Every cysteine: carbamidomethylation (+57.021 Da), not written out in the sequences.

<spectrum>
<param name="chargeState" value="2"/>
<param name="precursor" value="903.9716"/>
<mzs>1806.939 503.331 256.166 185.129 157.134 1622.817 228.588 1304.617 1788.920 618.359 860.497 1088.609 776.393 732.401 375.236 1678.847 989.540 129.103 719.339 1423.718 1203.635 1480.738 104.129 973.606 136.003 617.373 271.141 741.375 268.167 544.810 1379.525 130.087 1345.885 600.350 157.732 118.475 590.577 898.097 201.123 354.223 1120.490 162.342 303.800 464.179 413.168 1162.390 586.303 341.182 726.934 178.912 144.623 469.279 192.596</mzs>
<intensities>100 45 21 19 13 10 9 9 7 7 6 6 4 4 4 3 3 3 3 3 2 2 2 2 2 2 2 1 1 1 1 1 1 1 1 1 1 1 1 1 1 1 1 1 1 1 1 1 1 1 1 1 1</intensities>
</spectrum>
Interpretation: ALAAGGYDVEKNN[+0.9840]SRIK
Match confidence: high, 95%
Modified residues: deamidation on N13; Precursor mass error: +0.8 ppm; Observed mass: 1805.929 Da; Residues whose order the peaks leave open: A1-L2, G6-Y7, S14-K17
Peak annotations: 503.331: y4; 618.359: y5; 732.401: y6; 860.497: y7; 989.540: y8; 1088.609: y9; 544.810: y9²⁺; 1203.635: y10; 1423.718: y12; 1480.738: y13; 776.393: y14²⁺; 1622.817: y15; 185.129: b2; 256.166: b3; 719.339: b8; 1304.617: b13; 129.103: y1-H2O; 130.087: y1-NH3; 600.350: y5-H2O; 586.303: b7-H2O; 157.134: a2; 1806.939: precursor

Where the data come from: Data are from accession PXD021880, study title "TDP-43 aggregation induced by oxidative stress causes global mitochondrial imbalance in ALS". Taxon: Mus musculus. Peptides were produced with trypsin as the protease. MS instrument: Q Exactive HF. These are deconvoluted peaks, so an ion of higher charge, the precursor included, can appear at its 1+ m/z.